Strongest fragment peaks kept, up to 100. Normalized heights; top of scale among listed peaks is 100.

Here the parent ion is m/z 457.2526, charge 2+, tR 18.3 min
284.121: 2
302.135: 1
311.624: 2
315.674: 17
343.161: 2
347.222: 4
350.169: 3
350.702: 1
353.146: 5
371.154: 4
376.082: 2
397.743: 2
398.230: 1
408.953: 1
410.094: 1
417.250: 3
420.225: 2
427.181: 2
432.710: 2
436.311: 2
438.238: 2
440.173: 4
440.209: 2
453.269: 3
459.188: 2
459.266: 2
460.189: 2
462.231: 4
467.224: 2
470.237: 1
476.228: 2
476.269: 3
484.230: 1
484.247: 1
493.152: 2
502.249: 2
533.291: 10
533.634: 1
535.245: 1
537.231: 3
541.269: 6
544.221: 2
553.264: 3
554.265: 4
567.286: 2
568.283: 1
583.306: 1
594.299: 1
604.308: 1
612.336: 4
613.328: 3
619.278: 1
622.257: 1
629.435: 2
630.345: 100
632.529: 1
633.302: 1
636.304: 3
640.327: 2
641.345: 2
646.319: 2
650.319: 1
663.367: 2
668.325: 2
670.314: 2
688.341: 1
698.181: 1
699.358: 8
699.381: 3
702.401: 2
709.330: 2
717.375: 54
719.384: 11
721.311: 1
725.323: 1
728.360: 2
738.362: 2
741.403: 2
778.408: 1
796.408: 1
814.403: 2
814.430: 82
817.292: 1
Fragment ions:
* 630.345 = y6
* 814.430 = y8
* 717.375 = y7
* 315.674 = y6(2+)
* 533.291 = y5
* 699.358 = y7-H2O
* 612.336 = y6-H2O
* 371.154 = int. SPGE
* 636.304 = b7-H2O
* 476.269 = y4
* 438.238 = b5
* 284.121 = int. PGE
* 420.225 = b5-H2O
* 796.408 = y8-H2O
Likeliest peptide: VPSPGESIK
Assignment confidence: 99%
Modifications: none; Formula: C40H68N10O14; Mass error: -1.1 ppm; Bonds covered: 5 of 8; Order taken from the database: E6-K9

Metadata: Species sampled: Flavobacterium johnsoniae. Sample conditions: medium: CYE medium. Enzymatic digestion was performed using trypsin. The spectra were recorded on timsTOF Pro.